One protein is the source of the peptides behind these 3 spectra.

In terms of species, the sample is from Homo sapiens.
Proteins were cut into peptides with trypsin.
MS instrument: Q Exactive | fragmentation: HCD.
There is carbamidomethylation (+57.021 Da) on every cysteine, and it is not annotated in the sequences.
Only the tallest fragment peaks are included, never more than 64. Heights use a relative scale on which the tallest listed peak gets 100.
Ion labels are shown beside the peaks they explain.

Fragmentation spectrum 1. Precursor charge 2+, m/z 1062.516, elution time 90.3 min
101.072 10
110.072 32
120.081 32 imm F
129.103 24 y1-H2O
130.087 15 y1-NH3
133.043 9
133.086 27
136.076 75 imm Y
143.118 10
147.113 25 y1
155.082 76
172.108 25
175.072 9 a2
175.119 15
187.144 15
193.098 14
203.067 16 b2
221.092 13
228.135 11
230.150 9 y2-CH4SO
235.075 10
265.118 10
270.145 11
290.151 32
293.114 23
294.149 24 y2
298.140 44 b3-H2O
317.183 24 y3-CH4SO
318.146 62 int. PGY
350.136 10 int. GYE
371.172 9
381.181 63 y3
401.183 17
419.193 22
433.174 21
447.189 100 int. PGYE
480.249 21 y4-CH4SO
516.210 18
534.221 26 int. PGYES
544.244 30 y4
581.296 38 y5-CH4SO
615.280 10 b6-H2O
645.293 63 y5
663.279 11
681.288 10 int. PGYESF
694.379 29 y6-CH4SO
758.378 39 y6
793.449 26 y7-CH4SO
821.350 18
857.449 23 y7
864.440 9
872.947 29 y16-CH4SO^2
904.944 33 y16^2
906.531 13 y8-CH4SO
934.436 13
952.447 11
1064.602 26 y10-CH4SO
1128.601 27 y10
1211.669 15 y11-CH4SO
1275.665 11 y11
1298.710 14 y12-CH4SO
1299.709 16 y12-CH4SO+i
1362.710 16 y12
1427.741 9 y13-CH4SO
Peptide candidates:
#1 DSLPGYESFGTIVITYSM(+15.99)K - near certain

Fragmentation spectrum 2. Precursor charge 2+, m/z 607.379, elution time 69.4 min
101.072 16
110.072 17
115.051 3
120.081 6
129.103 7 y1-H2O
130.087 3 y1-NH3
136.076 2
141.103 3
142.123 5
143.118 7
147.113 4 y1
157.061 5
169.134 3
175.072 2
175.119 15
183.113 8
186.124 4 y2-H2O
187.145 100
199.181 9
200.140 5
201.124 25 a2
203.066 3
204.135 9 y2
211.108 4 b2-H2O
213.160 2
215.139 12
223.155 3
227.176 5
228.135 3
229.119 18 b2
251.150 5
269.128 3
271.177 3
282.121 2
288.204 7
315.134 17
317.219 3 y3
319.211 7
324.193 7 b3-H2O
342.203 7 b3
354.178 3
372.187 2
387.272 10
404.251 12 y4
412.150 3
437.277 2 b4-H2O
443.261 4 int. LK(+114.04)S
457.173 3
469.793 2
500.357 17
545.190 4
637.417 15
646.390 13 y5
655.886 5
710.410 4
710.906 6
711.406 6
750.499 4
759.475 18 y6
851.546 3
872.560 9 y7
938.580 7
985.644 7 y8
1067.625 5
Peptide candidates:
#1 EVLLLK(+114.04)SLGK - near certain

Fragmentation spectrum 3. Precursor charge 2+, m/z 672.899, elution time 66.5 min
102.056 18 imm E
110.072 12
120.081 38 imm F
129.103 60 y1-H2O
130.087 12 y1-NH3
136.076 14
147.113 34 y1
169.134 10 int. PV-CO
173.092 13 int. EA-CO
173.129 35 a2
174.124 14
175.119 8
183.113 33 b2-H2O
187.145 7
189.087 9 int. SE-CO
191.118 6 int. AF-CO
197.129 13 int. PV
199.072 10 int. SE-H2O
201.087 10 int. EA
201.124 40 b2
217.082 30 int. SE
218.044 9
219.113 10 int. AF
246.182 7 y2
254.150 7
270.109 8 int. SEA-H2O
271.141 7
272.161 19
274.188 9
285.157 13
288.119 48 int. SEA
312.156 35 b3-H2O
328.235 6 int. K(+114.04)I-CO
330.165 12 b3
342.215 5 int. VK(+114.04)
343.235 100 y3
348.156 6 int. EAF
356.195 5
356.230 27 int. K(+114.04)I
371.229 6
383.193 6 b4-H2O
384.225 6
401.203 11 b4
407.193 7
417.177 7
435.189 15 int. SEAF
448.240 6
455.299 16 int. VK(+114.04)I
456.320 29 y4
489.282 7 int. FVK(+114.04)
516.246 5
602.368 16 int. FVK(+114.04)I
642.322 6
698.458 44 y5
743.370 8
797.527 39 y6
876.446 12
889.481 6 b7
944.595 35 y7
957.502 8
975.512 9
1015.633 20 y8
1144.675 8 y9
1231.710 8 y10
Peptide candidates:
#1 ISEAFVK(+114.04)IPVK - near certain

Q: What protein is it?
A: E3 ubiquitin-protein ligase DTX3L (DTX3L, Q8TDB6).

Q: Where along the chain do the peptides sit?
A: ISEAFVKIPVK (357-367), EVLLLKSLGK (451-460), DSLPGYESFGTIVITYSMK (622-640).

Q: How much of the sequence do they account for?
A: The sequence coverage is 40 of 740 residues, equal to 5%.